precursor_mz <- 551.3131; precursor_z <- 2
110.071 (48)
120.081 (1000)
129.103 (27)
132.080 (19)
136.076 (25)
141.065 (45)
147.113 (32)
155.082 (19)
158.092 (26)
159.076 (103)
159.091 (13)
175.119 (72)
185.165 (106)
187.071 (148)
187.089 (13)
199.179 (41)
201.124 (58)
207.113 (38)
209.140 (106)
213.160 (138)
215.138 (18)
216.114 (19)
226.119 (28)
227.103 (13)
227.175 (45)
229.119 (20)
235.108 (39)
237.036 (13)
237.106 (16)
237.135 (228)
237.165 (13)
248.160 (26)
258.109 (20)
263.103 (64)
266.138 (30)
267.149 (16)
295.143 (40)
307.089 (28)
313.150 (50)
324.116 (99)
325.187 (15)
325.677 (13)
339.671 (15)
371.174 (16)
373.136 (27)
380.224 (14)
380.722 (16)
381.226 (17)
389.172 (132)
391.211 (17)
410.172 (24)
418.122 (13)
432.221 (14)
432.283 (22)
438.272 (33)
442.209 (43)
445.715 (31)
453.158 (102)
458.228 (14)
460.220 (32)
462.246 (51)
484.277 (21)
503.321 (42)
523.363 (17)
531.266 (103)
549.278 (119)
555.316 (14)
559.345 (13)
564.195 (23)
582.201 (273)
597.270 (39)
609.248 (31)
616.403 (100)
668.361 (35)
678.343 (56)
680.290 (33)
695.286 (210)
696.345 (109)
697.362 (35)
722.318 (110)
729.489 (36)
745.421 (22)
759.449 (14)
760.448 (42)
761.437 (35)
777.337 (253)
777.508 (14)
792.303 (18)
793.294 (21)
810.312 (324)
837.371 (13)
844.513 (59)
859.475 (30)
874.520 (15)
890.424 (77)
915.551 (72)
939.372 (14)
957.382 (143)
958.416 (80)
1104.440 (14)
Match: GEADILAALTK
Assignment confidence: fairly confident, 90%
Mods: none
Elemental formula: C48H84N12O17
Calculated monoisotopic mass: 1100.6077 Da
Precursor mass error: +3.5 ppm
Share of listed intensity explained: 11%
Bond coverage: 8 of 10
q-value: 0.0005
Observed mass: 1100.612 Da
Residues whose order the peaks leave open: G1-E2, A8-L9
Peak labels:
| m/z | ion |
|---|---|
| 147.113 | y1+ |
| 248.160 | y2+ |
| 432.283 | y4+ |
| 503.321 | y5+ |
| 616.403 | y6+ |
| 729.489 | y7+ |
| 844.513 | y8+ |
| 915.551 | y9+ |
| 187.071 | b2+ |
| 258.109 | b3+ |
| 373.136 | b4+ |
| 129.103 | y1-H2O+ |
| 159.076 | a2+ |
Probably co-isolated: HVPGASFFDIEEC(mmts)R, charge 3, m/z 551.58; its peaks: y1+ 175.119, b2+ 237.135, y2+ 324.116, b4+ 391.211, y3+ 453.158, b5+ 462.246, b6+ 549.278, y4+ 582.201, y5+ 695.286, b7+ 696.345, y6+ 810.312, y7+ 957.382

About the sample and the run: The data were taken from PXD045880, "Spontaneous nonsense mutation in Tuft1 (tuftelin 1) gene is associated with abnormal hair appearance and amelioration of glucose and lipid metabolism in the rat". Taxonomy: Rattus norvegicus. Conditions of this sample: strain: BXH6 recombinant inbred; material: liver; genotype: wild type. The sample was digested using trypsin. The fragmentation method was HCD, and the measurements were made on Orbitrap Exploris 480.